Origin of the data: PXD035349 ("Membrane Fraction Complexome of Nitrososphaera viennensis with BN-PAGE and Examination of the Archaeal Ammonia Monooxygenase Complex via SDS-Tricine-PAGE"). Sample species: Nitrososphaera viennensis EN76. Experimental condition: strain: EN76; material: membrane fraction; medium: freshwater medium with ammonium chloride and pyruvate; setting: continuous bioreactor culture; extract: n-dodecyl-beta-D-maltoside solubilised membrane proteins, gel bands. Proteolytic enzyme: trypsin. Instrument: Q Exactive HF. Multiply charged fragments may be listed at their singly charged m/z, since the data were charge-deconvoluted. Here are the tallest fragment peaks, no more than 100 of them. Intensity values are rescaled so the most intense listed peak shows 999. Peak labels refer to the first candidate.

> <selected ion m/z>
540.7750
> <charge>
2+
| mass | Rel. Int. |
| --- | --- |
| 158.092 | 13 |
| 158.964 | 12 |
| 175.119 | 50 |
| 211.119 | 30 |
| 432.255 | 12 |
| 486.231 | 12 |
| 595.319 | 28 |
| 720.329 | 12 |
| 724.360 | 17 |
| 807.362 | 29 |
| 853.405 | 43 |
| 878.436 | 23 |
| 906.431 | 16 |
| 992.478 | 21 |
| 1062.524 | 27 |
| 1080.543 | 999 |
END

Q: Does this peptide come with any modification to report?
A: No modification to report.

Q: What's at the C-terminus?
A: R (arginine).

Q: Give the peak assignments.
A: 175.119 is y1 +R | 432.255 is y4 +ASV | 595.319 is y5 +Y | 724.360 is y6 +E | 853.405 is y7 +E | 486.231 is b4 | 720.329 is b6 +YA | 807.362 is b7 +S | 906.431 is b8 +V | 158.092 is y1-17 | 992.478 is y8-17 | 211.119 is b2-17 | 878.436 is a8 | 1080.543 is precursor

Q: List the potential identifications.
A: AREEYASVR [high]

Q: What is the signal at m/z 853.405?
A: The peak at m/z 853.405 is y7: the last 7 residues (EEYASVR), charge 1+.

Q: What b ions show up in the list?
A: b4, b6, b7 and b8.

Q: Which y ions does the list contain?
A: y1, y4, y5, y6 and y7.